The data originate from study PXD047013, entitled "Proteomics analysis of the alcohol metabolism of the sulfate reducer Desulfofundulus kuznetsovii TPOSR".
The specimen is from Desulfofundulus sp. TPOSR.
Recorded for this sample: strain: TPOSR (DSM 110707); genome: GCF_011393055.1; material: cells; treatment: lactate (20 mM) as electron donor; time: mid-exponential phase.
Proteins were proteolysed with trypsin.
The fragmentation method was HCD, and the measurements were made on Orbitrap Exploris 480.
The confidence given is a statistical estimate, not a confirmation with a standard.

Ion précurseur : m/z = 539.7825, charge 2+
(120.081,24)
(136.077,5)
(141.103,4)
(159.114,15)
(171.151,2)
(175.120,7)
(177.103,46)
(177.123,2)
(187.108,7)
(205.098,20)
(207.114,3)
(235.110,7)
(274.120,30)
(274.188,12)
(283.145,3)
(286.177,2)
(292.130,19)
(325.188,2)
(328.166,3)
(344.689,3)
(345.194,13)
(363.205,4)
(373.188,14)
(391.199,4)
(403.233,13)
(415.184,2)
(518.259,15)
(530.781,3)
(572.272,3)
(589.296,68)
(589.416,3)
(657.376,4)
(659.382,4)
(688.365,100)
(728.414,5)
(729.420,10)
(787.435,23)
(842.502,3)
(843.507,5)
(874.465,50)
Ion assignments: 175.120 -> y1 | 274.188 -> y2 | 403.233 -> y3 | 518.259 -> y4 | 589.296 -> y5 | 688.365 -> y6 | 344.689 -> y6 2+ | 787.435 -> y7 | 874.465 -> y8 | 205.098 -> b2 | 292.130 -> b3 | 391.199 -> b4 | 572.272 -> y5-NH3 | 274.120 -> b3-H2O | 373.188 -> b4-H2O | 177.103 -> a2 | 363.205 -> a4 | 530.781 -> precursor-H2O 2+ | 159.114 -> int SV-CO | 187.108 -> int SV | 207.114 -> int FS-CO | 235.110 -> int FS | 286.177 -> int SVV | 415.184 -> int VAN(deam)E | 120.081 -> F immonium
Shortlist:
1) GFSVVAN(deam)EVR (secure, 99%)
Mods: deamidation on N7; Monoisotopic mass: 1077.5455 Da; Precursor mass error: +4.6 ppm; Cleavages seen: 8 of 9; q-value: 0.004; Source protein: Methyl-accepting chemotaxis protein (SAMN02745219_00141, A0A1M6AH07); Precursor neutral mass: 1077.550 Da